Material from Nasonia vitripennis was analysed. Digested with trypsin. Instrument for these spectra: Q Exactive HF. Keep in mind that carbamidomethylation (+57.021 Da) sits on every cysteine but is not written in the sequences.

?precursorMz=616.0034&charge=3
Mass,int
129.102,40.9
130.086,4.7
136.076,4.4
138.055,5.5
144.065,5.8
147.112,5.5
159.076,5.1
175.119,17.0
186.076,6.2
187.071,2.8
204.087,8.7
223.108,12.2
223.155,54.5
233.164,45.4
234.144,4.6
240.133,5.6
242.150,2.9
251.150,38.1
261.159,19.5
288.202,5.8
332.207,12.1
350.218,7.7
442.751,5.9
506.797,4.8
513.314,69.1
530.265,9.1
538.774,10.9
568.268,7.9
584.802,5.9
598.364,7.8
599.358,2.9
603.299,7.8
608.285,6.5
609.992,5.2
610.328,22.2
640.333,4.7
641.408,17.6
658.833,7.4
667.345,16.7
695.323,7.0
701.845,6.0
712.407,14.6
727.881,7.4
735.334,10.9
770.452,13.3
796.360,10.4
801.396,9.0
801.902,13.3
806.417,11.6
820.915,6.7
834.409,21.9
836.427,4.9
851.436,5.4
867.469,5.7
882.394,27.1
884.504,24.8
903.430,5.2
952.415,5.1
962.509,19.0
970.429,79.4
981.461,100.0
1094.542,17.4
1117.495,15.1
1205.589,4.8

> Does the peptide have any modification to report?
Negative.

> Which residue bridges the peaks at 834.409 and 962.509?
The gap is 128.100, which matches lysine (K), residue mass 128.095.

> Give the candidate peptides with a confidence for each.
SYDRVNVKNEKPLQR - firm

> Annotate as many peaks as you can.
mz,ion
513.314,y4+
610.328,precursor-NH3+++
834.409,b7+
962.509,b8+
641.408,y5+
175.119,y1+
667.345,b11++
770.452,y6+
223.108,a2+
806.417,a7+
538.774,b9++
735.334,b6+
530.265,b9-NH3++
603.299,b10++
658.833,b11-NH3++
442.751,y7++
867.469,y7-NH3+
609.992,precursor-H2O+++
1205.589,b10+
506.797,y8++
136.076,Imm-Y

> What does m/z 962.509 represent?
m/z 962.509: b8+, the first 8 residues (SYDRVNVK), charge 1+.

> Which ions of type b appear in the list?
b6, b7, b8, b9, b10 and b11.

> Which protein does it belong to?
Eukaryotic translation initiation factor 3 subunit D (K7IM66), residues 216 to 230; the same sequence is also encoded elsewhere (other genes: 1).

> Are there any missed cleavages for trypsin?
missed=2; after R4 and K8.